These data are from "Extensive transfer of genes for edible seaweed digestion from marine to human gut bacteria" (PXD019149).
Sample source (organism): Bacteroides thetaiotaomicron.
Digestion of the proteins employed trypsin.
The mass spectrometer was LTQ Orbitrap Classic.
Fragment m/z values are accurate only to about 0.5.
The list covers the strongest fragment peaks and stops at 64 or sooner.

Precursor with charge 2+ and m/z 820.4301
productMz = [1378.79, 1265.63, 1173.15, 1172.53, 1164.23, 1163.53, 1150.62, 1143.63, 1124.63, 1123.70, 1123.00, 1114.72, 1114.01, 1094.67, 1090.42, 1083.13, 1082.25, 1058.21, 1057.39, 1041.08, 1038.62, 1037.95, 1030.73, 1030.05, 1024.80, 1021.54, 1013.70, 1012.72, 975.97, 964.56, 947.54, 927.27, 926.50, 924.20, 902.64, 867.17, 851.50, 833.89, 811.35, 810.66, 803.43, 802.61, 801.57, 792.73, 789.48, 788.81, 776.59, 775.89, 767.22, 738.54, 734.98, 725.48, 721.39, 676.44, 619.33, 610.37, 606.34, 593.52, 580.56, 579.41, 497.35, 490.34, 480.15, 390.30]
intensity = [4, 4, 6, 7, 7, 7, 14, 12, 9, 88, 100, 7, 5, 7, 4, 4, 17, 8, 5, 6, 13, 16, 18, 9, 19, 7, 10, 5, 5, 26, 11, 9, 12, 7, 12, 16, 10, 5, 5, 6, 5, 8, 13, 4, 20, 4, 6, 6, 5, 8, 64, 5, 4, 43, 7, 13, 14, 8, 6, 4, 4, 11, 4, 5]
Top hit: GNPDLIQIIGEDIDK (99%)
Elemental formula: C71H118N18O26
Mass error: -0.5 ppm
Share of listed intensity explained: 37%
Backbone bonds with an ion: 10 of 14
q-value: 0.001
Order not fixed by the main ion series: G1-N2, P3-L5, D14-K15
Peak annotations:
490.34  y4
497.35  b5
610.37  b6
619.33  y5
676.44  y6
721.39  b7-NH3
734.98  y13²⁺
738.54  b7
789.48  y7
851.50  b8
902.64  y8
947.54  b9-NH3
964.56  b9
1012.72  y9-H2O
1021.54  b10
1030.73  y9
1143.63  y10
1150.62  b11
1265.63  b12
1378.79  b13